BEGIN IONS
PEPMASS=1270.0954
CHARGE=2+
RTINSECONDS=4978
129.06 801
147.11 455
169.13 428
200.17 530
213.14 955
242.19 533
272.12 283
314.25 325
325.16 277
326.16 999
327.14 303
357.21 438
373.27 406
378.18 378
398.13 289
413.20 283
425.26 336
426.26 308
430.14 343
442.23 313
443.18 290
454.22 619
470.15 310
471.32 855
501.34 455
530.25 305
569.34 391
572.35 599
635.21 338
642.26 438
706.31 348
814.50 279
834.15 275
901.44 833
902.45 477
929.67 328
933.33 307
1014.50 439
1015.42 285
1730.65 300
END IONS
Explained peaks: 147.11 -> y1 | 373.27 -> y3 | 501.34 -> y4 | 572.35 -> y5 | 814.50 -> y7 | 901.44 -> y8 | 1014.50 -> y9 | 200.17 -> b2 | 430.14 -> b4 | 706.31 -> b6 | 834.15 -> b7 | 933.33 -> b8 | 129.06 -> y1-H2O | 242.19 -> y2-H2O | 413.20 -> b4-NH3 | 902.45 -> y8 isotope | 1015.42 -> y9 isotope
Ranking:
1) AQDDM[Oxidation]EQVYDQWLSQNAQLIK (confidence 0.99)
PTMs: oxidation on M5
Chemical formula: C109H167N29O39S
Monoisotopic mass: 2538.1697 Da
Error: +2.6 ppm
Matched intensity: 44%
Bond coverage: 12 of 20

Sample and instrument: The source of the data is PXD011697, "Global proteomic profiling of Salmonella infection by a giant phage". The sample derives from Salmonella phage SPN3US. The sample: material: cells; medium: M9CA medium with glucose. Protease used: trypsin. MS/MS acquired on Orbitrap Fusion Lumos. Fragment tolerance: 0.5 m/z.